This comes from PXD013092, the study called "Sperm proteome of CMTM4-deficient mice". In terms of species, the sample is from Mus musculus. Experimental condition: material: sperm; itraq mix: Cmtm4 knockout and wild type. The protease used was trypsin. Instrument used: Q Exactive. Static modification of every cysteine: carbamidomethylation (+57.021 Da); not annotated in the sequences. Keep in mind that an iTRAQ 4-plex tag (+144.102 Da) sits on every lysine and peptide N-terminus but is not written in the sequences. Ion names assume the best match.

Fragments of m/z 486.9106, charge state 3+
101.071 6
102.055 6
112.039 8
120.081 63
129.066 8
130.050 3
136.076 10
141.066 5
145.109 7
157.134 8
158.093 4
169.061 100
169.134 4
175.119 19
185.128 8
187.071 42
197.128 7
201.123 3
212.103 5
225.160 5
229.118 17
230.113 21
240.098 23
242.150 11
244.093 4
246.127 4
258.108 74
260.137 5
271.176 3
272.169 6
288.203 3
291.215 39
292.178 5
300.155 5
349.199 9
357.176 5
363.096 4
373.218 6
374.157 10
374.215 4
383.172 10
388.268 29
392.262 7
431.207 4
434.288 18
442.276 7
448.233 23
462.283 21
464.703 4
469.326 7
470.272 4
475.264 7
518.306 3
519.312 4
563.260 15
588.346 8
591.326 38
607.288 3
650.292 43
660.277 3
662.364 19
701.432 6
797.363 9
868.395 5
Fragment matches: y1 +R at 175.119; y2 +L at 288.203; y3 +C at 448.233; y4 +D at 563.260; y5 +S at 650.292; y6 +F at 797.363; y7 +A at 868.395; b1 +F at 292.178; b2 +G at 349.199; b3 +I at 462.283; b4 +E at 591.326; b5 +A at 662.364; y1-NH3 at 158.093; y2-NH3 at 271.176; y3-NH3 at 431.207; a3 at 434.288; GIE internal at 300.155; SDC internal at 363.096; E immonium at 102.055; F immonium at 120.081; tag ion at 145.109
Peptide candidates:
* FGIEAFSDCLR (prob. 0.99)
Modified residues: only the fixed ones; Elemental formula: C62[13C]3H99N16[15N]O19S; Cleavages seen: 10 of 10; Protein match: D-beta-hydroxybutyrate dehydrogenase, mitochondrial (Bdh1, Q80XN0); Taxon: Mus musculus; Order not shown by the fragments: none